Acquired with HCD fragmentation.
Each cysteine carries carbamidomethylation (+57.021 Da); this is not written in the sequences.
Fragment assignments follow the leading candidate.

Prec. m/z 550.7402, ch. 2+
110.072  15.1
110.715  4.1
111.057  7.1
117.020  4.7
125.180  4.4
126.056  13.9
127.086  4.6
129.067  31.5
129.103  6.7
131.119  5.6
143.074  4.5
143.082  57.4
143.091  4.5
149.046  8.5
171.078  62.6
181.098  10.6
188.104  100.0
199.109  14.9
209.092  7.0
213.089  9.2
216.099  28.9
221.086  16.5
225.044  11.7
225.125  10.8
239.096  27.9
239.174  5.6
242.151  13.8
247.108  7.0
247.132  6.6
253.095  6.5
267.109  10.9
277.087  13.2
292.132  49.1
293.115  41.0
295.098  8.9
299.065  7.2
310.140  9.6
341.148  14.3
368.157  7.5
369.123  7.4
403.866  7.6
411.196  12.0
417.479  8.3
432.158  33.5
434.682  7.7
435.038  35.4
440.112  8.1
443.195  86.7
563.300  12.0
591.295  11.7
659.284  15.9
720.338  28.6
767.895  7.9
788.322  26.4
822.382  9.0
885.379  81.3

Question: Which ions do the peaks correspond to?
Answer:
a2 188.104
y7++ 443.195
y7 885.379
y3 432.158
b2 216.099
internal-PENLHE 720.338
y6 788.322
y5 659.284
imm H 110.072
internal-PEN 341.148
y2-H2O 277.087
y7-CH4SO++ 411.196
internal-PENLH 591.295
y2 295.098
y7-NH3++ 434.682
y3-CH4SO 368.157

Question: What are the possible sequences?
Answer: NTPENLHEM(ox) - very strong

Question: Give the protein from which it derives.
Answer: Endoribonuclease LACTB2 (LACTB2, Q53H82), residues 248 to 256.

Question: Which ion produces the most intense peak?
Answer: The peak at m/z 188.104 comes from a2, that is, the first 2 residues (NT), charge 1+, minus CO.

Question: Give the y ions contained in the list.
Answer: y2, y3, y5, y6 and y7.

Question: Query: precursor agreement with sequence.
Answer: From the calculated m/z, 550.7375, an error of +4.9 ppm follows.